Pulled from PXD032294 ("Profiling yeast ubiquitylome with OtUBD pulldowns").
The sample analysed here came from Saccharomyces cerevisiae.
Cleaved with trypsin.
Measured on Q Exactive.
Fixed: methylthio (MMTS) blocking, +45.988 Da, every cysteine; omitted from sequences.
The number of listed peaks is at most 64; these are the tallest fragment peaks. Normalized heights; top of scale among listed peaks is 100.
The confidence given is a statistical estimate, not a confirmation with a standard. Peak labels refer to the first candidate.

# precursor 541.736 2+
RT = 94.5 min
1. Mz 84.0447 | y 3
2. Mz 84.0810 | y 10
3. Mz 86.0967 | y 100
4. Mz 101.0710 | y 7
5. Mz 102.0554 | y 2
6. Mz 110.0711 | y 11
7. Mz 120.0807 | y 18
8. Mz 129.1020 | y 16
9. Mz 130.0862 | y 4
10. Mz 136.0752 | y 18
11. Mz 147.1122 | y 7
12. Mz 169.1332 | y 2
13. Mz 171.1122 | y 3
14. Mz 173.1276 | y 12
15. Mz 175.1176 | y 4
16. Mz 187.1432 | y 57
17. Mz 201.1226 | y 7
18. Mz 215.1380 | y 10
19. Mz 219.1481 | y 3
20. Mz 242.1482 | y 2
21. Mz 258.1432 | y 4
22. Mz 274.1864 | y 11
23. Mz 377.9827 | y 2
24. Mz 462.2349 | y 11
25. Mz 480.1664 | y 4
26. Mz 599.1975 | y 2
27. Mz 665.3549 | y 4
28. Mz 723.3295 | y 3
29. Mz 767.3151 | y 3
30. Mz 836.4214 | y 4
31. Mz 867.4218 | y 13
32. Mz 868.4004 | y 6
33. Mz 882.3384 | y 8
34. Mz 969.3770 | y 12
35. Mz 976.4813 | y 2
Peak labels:
| m/z | ion |
|---|---|
| 147.11 | y1 +K |
| 462.23 | y3 +WE |
| 767.32 | y6 +CGV |
| 882.34 | y7 +D |
| 969.38 | y8 +S |
| 201.12 | b2 +IS |
| 129.10 | y1-H2O |
| 130.09 | y1-NH3 |
| 258.14 | y2-H2O |
| 173.13 | a2 |
| 84.04 | imm E-H2O |
| 84.08 | imm K-NH3 |
| 86.10 | imm L/I |
| 102.06 | imm E |
Peptide: ISDCGVWEK, 99%
Modifications: only the fixed ones | Chemical formula: C46H71N11O15S2 | Calculated mass: 1081.4573 Da | Intensity explained: 52% | Bond coverage: 5 of 8 | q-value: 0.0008 | Protein: Peptidyl-prolyl cis-trans isomerase CYP7 (CPR7, P47103) | Protein's organism: Saccharomyces cerevisiae | Precursor neutral mass: 1081.457 Da